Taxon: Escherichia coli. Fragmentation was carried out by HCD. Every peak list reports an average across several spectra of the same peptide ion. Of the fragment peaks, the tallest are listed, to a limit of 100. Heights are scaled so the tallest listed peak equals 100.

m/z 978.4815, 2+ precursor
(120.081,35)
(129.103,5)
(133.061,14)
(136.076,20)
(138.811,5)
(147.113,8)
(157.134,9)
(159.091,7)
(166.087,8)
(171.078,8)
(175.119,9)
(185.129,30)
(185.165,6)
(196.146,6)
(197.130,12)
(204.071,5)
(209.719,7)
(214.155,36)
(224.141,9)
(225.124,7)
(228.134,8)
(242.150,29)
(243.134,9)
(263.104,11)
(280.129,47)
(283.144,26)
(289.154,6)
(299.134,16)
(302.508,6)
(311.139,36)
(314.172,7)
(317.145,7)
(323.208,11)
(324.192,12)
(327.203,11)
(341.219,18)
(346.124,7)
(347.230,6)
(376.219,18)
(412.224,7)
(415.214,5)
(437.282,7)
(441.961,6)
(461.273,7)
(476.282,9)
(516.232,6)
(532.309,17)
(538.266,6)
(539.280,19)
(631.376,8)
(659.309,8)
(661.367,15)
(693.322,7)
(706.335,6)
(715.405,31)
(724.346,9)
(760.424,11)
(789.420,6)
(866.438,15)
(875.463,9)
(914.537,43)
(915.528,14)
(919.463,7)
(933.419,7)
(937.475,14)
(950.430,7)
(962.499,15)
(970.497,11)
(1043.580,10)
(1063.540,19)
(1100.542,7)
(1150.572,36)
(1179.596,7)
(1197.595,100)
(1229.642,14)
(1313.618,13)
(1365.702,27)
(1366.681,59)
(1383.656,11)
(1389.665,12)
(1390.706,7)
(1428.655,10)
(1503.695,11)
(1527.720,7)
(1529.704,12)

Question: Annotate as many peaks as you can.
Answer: y1 175.119; y4 476.282; y6 661.367; y7 760.424; y8 875.463; y9 962.499; y10 1063.540; y11 1150.572; y12 1313.618; y13 1428.655; y14 1529.704; b2 185.129; y13-NH3 2+ 706.335; a2 157.134; imm. Y 136.076

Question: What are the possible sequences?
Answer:
#1 IAIETDYSTSDVGQLSTR (very high, 99%)